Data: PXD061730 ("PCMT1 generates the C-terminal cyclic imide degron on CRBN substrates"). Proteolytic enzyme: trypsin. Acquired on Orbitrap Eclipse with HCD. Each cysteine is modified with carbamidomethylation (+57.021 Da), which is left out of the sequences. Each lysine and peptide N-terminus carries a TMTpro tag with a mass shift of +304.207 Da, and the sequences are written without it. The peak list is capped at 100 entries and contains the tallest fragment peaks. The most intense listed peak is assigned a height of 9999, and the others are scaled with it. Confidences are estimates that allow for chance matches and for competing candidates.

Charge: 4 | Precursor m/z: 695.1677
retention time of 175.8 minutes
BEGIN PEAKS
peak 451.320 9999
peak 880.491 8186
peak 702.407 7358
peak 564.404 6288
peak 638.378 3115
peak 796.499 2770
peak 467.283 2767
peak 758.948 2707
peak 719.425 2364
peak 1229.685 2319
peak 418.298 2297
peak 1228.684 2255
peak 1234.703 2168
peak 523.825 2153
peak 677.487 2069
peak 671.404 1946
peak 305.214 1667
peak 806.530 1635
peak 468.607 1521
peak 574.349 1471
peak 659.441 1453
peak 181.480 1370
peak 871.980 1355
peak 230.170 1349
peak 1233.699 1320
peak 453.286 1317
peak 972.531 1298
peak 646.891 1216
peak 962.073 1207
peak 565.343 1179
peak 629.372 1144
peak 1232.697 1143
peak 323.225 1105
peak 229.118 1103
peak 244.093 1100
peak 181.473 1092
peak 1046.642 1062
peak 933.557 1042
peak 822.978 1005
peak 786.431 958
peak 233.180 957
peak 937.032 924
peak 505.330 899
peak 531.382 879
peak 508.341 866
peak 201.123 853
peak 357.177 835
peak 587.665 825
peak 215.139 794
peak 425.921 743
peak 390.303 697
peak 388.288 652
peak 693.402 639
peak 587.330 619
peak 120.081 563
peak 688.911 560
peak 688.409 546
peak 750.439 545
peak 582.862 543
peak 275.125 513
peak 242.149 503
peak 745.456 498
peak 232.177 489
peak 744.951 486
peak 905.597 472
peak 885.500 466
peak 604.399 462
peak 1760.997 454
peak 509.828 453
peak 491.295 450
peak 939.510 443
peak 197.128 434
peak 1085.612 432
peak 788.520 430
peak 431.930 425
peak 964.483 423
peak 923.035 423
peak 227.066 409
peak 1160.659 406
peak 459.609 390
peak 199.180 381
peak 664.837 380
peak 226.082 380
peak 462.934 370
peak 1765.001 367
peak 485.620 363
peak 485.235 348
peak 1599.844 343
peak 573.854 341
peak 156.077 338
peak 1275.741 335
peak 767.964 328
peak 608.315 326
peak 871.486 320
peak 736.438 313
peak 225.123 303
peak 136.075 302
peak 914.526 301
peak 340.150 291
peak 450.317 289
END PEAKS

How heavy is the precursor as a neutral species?
That works out to 2776.642 Da: (m/z − 1.00728) × 4.

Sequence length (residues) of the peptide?
The peptide is 18 residues long.

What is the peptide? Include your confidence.
LLQHHITQQLQDIVEILK
Chance of being right: 99%

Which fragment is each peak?
internal IT-18: 197.128
internal DI-28: 201.123
internal IT: 215.139
internal DI: 229.118
internal LQ: 242.149
internal QD: 244.093
internal HH: 275.125
cleaved tag: 305.214
internal LQD: 357.177
a1: 390.303
b1: 418.298
b8^3+: 425.921
y1: 451.320
b5^2+: 467.283
b9^3+: 468.607
internal QLQD: 485.235
b6^2+: 523.825
b2: 531.382
y2: 564.404
b7-18^2+: 565.343
b7^2+: 574.349
b12^3+: 587.330
b12^3+ isotope: 587.665
b8-18^2+: 629.372
b8^2+: 638.378
b3: 659.441
y3: 677.487
b9-18^2+: 693.402
b9^2+: 702.407
b10-17^2+: 750.439
b10^2+: 758.948
y4-18: 788.520
b4: 796.499
y4: 806.530
b11^2+: 822.978
b12-18^2+: 871.486
b12-17^2+: 871.980
b12^2+: 880.491
y5: 905.597
b5: 933.557
b13^2+: 937.032
b6: 1046.642
b8: 1275.741

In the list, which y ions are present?
y1, y2, y3, y4 and y5.